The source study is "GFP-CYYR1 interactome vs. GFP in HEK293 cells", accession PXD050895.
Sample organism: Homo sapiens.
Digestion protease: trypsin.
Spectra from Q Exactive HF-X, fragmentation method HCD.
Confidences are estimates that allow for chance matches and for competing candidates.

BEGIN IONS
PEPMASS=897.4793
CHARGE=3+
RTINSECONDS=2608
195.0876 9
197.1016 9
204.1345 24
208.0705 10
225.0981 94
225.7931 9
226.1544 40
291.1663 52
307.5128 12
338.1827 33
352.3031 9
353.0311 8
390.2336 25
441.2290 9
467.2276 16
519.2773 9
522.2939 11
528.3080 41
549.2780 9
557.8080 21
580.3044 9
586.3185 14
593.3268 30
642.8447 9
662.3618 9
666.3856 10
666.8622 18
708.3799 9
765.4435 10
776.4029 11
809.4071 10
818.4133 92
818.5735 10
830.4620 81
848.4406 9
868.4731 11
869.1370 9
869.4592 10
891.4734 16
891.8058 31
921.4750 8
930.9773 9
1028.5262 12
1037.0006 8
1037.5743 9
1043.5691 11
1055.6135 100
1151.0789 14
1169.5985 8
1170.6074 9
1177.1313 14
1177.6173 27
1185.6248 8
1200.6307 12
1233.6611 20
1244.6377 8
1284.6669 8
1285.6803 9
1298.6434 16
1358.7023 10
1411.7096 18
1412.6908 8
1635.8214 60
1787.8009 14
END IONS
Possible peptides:
1. SHIEIIRGHAAFTSDPKPTIEVSGK, probability 0.99
Elemental formula: C119H192N34O37; Bond coverage: 16 of 24; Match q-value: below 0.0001; From protein: Glutathione reductase, mitochondrial (GSR, P00390); Protein positions: 165-189; Organism: Homo sapiens; Order taken from the database: I6-R7, G8-H9, T13-D15, P16-K17, P18-I20, G24-K25
Identified fragments: 204.1345 is y(2) | 291.1663 is y(3) | 390.2336 is y(4) | 519.2773 is y(5) | 830.4620 is y(8) | 1055.6135 is y(10) | 528.3080 is y(10)++ | 1358.7023 is y(13) | 921.4750 is y(18)++ | 1177.1313 is y(22)++ | 1233.6611 is y(23)++ | 868.4731 is y(24)+++ | 225.0981 is b(2) | 338.1827 is b(3) | 467.2276 is b(4) | 580.3044 is b(5) | 1043.5691 is b(9) | 522.2939 is b(9)++ | 557.8080 is b(10)++ | 593.3268 is b(11)++ | 666.8622 is b(12)++ | 1635.8214 is b(15) | 818.4133 is b(15)++ | 930.9773 is b(17)++ | 1200.6307 is b(22)++ | 708.3799 is b(13)-H2O++ | 809.4071 is b(15)-H2O++ | 197.1016 is a(2) | 891.4734 is precursor-H2O+++ | 891.8058 is precursor-NH3+++ | 195.0876 is GH internal | 226.1544 is PK internal | 666.3856 is PKPTIE internal